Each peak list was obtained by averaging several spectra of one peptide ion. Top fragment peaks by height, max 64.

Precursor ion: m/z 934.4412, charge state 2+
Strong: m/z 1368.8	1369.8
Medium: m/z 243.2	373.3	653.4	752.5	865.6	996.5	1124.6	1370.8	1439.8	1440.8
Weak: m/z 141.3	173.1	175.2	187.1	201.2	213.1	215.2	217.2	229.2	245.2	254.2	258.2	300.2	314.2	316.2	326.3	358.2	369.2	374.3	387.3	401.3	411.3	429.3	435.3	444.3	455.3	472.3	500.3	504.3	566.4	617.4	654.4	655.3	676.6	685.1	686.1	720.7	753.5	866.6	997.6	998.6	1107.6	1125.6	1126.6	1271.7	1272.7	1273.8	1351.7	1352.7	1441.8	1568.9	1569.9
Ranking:
* ADLEAPFQMLVSMMER, 0.99
Elemental formula: C80H130N20O25S3
Monoisotopic mass: 1866.8678 Da
Share of listed intensity explained: 68%
Bonds covered: 13 of 15
Fragment matches: y1 at 175.2; b2 at 187.1; b3 at 300.2; a4 at 401.3; b4-H2O at 411.3; b4 at 429.3; y3 at 435.3; a5 at 472.3; b5 at 500.3; y4 at 566.4; y5 at 653.4; y5 M+1 at 654.4; y11²⁺ at 685.1; y6 at 752.5; y6 M+1 at 753.5; y7 at 865.6; y7 M+1 at 866.6; y8 at 996.5; y8 M+1 at 997.6; y9-NH3 at 1107.6; y9 at 1124.6; y9 M+1 at 1125.6; y10 at 1271.7; y10 M+1 at 1272.7; y11-NH3 at 1351.7; y11-NH3 M+1 at 1352.7; y11 at 1368.8; y11 M+1 at 1369.8; y12 at 1439.8; y12 M+1 at 1440.8; y13 at 1568.9; y13 M+1 at 1569.9

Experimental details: The biological source of the sample is Zea mays. Precursor fragmentation: HCD. MS2 resolution: low (0.5 m/z tolerance).